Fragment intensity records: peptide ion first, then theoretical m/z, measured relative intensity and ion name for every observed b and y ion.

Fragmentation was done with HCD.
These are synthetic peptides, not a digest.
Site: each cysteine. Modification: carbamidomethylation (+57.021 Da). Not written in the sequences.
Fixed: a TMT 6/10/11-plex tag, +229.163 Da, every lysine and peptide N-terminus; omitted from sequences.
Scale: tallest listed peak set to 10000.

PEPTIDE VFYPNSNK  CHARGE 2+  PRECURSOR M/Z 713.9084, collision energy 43
329.239,"10000" = b1
376.276,"2100" = y1
476.307,"5698" = b2
490.319,"1000" = y2
577.351,"1200" = y3
639.370,"1300" = b3
691.394,"600" = y4
788.446,"2600" = y5
850.466,"100" = b5
951.510,"300" = y6
1098.578,"200" = y7

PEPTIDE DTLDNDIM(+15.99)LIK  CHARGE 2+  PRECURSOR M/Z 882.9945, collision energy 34
345.197,"4800" = b1
376.276,"9702" = y1
446.245,"2000" = b2
489.360,"3501" = y2
559.329,"2200" = b3
602.444,"2400" = y3
674.356,"8398" = b4
749.479,"1300" = y4
788.399,"1300" = b5
862.563,"1700" = y5
903.426,"10000" = b6
1016.510,"3201" = b7
1091.633,"1000" = y7
1163.545,"1000" = b8
1276.629,"1100" = b9
1389.713,"800" = b10
1420.792,"500" = y10

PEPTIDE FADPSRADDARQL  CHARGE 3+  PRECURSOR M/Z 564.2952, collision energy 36
132.102,"100" = y1
260.160,"100" = y2
377.239,"400" = b1
448.276,"500" = b2
452.248,"100" = b6 2+
487.299,"2400" = y4
545.280,"400" = b8 2+
563.303,"8198" = b3
564.791,"10000" = y10 2+
602.326,"500" = y5
602.793,"1200" = b9 2+
638.312,"100" = b10 2+
717.353,"200" = y6
788.390,"300" = y7

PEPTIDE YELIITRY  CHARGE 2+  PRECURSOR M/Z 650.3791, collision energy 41
182.081,"300" = y1
338.182,"400" = y2
393.234,"1600" = b1
439.230,"500" = y3
522.276,"6602" = b2
552.314,"600" = y4
559.842,"600" = b7 2+
635.360,"10000" = b3
665.398,"500" = y5
748.444,"6401" = b4
778.482,"1300" = y6
861.528,"1300" = b5
907.525,"1400" = y7
962.576,"800" = b6

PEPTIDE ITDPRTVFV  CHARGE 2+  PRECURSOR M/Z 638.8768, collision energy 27
343.254,"200" = b1
559.329,"10000" = b3
580.337,"100" = b8 2+
718.425,"8301" = y6

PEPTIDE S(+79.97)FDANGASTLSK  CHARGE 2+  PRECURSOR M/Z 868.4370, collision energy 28
376.276,"10000" = y1
397.169,"5200" = b1
463.308,"9502" = y2
544.237,"300" = b2
576.392,"3799" = y3
659.264,"7300" = b3
677.440,"3899" = y4
730.301,"1700" = b4
764.472,"5698" = y5
835.509,"2600" = y6
844.344,"1600" = b5
892.530,"5400" = y7
901.365,"800" = b6
972.403,"1200" = b7
1006.573,"3701" = y8
1077.610,"8799" = y9
1192.637,"2100" = y10
1339.706,"2600" = y11

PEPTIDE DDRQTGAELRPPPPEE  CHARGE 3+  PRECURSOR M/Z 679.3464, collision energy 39
148.060,"1235" = y1
277.103,"247" = y2
308.666,"2346" = b3 2+
345.197,"4692" = b1
372.696,"247" = b4 2+
374.156,"2222" = y3
451.730,"494" = b6 2+
460.224,"3086" = b2
471.209,"5430" = y4
487.249,"2098" = b7 2+
551.770,"10000" = b8 2+
568.261,"2098" = y5
608.312,"1482" = b9 2+
616.325,"1357" = b3
665.314,"3828" = y6
686.363,"741" = b10 2+
788.908,"1482" = y14 2+
821.415,"494" = y7
846.421,"2593" = y15 2+
934.499,"1357" = y8
1063.542,"494" = y9
1102.533,"494" = b8
1134.579,"370" = y10
1191.600,"741" = y11
1215.617,"370" = b9
1292.648,"370" = y12

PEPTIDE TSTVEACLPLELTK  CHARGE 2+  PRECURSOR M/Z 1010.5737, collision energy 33
331.218,"4700" = b1
376.276,"7998" = y1
418.250,"3201" = b2
477.323,"6899" = y2
519.298,"5698" = b3
590.407,"5801" = y3
618.366,"5200" = b4
719.450,"2700" = y4
747.409,"6802" = b5
818.446,"3799" = b6
832.534,"500" = y5
929.587,"10000" = y6
978.476,"5298" = b7
1042.671,"1801" = y7
1091.560,"4700" = b8
1188.613,"100" = b9
1202.702,"1500" = y8
1273.739,"1500" = y9
1301.697,"400" = b10
1402.781,"1000" = y10
1430.740,"500" = b11
1501.850,"300" = y11
1543.824,"100" = b12
1602.897,"100" = y12

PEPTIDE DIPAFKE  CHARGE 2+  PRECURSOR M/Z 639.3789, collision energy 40
345.197,"10000" = b1
410.742,"100" = y5 2+
458.281,"3101" = b2
505.318,"1400" = y2
555.334,"500" = b3
565.852,"300" = b6 2+
626.371,"1000" = b4
652.387,"1100" = y3
723.424,"700" = y4
773.440,"400" = b5
820.477,"3999" = y5
933.561,"800" = y6

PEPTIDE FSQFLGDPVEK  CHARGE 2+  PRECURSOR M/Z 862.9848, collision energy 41
376.276,"5000" = y1
377.239,"4600" = b1
464.271,"4399" = b2
505.318,"3701" = y2
592.329,"6802" = b3
604.387,"700" = y3
701.440,"10000" = y4
739.398,"3701" = b4
816.466,"200" = y5
852.482,"1100" = b5
873.488,"800" = y6
909.503,"800" = b6
986.572,"300" = y7
1024.530,"3501" = b7
1133.640,"200" = y8
1220.651,"100" = b9
1349.694,"200" = b10

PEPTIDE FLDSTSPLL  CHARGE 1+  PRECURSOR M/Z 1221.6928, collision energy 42
245.186,"400" = y2
342.239,"200" = y3
377.239,"7998" = b1
490.323,"2500" = b2
605.350,"10000" = b3
692.382,"2200" = b4
793.429,"800" = b5
880.461,"200" = b6